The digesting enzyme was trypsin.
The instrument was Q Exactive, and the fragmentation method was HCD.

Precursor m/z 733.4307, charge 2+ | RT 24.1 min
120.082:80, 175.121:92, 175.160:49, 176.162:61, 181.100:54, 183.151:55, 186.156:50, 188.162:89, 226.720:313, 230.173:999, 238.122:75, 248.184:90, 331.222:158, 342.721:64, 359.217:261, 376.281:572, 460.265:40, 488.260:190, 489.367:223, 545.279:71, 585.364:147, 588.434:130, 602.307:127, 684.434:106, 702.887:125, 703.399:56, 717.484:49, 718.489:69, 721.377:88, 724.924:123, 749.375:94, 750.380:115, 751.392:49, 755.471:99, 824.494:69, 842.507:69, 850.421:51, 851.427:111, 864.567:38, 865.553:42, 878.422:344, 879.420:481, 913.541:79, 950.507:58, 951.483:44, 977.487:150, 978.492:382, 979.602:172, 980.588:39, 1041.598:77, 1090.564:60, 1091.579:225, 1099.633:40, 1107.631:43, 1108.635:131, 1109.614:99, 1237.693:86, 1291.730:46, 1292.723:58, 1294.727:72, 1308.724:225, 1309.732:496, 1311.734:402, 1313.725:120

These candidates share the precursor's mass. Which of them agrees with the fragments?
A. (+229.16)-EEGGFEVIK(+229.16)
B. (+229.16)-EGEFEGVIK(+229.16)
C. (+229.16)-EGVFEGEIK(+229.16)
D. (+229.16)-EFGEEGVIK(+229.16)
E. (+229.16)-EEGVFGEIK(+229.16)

Best fit: A
Tally of matched b and y ions: 13 for A, 9 for B, 6 for C, 8 for D and 8 for E.

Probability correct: 99%
Peak annotations: 120.08 (imm. F), 230.17 (intact tag), 331.22 (a1), 359.22 (b1), 376.28 (y1), 460.27 (a2), 488.26 (b2), 489.37 (y2), 545.28 (b3), 588.43 (y3), 602.31 (b4), 717.48 (y4), 721.38 (a5), 724.92 (parent-NH3²⁺), 749.38 (b5), 850.42 (a6), 878.42 (b6), 977.49 (b7), 1090.56 (b8), 1107.63 (y8)